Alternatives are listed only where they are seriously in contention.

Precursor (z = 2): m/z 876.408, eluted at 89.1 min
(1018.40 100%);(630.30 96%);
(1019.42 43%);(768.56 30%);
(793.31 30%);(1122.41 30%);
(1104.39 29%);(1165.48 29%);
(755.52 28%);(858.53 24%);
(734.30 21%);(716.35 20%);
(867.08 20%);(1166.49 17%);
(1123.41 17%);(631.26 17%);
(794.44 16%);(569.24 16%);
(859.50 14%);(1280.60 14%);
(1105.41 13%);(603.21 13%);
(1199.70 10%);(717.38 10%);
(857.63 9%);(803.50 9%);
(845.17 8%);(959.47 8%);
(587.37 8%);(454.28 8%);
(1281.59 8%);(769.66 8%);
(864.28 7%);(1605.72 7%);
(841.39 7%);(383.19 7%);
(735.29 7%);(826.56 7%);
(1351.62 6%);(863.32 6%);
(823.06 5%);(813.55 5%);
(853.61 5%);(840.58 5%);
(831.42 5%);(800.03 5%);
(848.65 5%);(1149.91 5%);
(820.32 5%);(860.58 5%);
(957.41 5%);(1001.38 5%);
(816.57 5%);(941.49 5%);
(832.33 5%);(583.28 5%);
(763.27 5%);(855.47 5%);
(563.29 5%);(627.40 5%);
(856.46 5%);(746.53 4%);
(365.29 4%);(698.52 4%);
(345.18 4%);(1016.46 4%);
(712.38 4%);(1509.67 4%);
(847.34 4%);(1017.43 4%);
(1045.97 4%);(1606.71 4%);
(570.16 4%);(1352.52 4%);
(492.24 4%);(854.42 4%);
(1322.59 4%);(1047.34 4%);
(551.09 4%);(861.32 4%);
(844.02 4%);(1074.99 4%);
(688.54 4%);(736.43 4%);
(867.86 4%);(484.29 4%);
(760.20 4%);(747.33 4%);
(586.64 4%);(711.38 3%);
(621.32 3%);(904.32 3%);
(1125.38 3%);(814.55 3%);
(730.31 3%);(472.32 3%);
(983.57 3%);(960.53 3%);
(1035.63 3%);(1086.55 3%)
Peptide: EISAADFPQYPKEEQ
Confidence: 99%
Molecular formula: C78H114N18O28 | Theoretical neutral mass: 1750.8050 Da | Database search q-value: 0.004 | Observed mass: 1750.801 Da | Stretches of unproven order: E1-I2, S3-A4, P11-Q15
What each peak is: 630.30 [y_5]; 793.31 [y_6]; 1018.40 [y_8]; 1165.48 [y_9]; 1280.60 [y_10]; 1351.62 [y_11]; 1509.67 [y_13]; 755.52 [y_13++]; 472.32 [b_5]; 734.30 [b_7]; 831.42 [b_8]; 959.47 [b_9]; 1122.41 [b_10]; 904.32 [y_7-NH3]; 1001.38 [y_8-NH3]; 383.19 [b_4-H2O]; 569.24 [b_6-H2O]; 716.35 [b_7-H2O]; 1104.39 [b_10-H2O]; 570.16 [b_6-H2O iso1]; 631.26 [y_5 iso1]; 717.38 [b_7-H2O iso1]; 735.29 [b_7 iso1]; 794.44 [y_6 iso1]; 960.53 [b_9 iso1]; 1019.42 [y_8 iso1]; 1123.41 [b_10 iso1]; 1166.49 [y_9 iso1]; 1281.59 [y_10 iso1]; 1352.52 [y_11 iso1]

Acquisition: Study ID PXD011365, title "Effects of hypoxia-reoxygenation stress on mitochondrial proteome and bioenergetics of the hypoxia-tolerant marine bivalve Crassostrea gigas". Taxon: Magallana gigas. Experimental condition: material: gill mitochondria; extract: phosphoprotein-enriched mitochondrial proteins. Cleavage enzyme: trypsin. Frag. method: CID. Fragment masses are of low resolution, good to about 0.5 m/z.